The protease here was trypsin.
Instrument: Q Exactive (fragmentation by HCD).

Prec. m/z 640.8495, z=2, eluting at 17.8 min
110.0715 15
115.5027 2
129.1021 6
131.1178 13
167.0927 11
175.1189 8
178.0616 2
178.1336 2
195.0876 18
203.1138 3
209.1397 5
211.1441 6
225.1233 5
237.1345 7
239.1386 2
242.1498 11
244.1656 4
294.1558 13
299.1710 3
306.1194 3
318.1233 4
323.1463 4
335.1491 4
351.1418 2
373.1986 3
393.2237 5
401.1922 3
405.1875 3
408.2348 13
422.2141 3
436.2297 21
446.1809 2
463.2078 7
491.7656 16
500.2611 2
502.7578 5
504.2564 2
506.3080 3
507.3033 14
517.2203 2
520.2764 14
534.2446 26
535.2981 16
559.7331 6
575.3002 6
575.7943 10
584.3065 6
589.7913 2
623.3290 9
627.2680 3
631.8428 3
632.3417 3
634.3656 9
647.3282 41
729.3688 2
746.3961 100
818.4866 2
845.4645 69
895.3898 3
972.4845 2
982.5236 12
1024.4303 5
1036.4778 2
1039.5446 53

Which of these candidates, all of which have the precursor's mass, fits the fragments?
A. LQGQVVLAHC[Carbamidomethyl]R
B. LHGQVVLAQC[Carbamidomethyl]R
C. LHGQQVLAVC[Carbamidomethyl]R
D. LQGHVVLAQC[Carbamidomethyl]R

Option D, LQGHVVLAQC[Carbamidomethyl]R.

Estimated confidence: 99%
Fragment assignments: y6 at 746.3961; y7 at 845.4645; y9 at 1039.5446; y5 at 647.3282; y4 at 534.2446; b4 at 436.2297; GH internal at 195.0876; y8++ at 491.7656; b5 at 535.2981; imm H at 110.0715; y9++ at 520.2764; a5 at 507.3033; a4 at 408.2348; GHV internal at 294.1558; y8 at 982.5236; b2 at 242.1498; GH-CO internal at 167.0927; y10-NH3++ at 575.7943; b6 at 634.3656; y1 at 175.1189; y3 at 463.2078; HV internal at 237.1345; y10++ at 584.3065; HV-CO internal at 209.1397; b2-NH3 at 225.1233; GHVV internal at 393.2237; y2 at 335.1491; QGH internal at 323.1463; y2-NH3 at 318.1233; precursor-H2O++ isotope at 632.3417; b3 at 299.1710; QGHV internal at 422.2141; precursor-H2O++ at 631.8428; y4-NH3 at 517.2203; y6-NH3 at 729.3688; y3-NH3 at 446.1809; b8 at 818.4866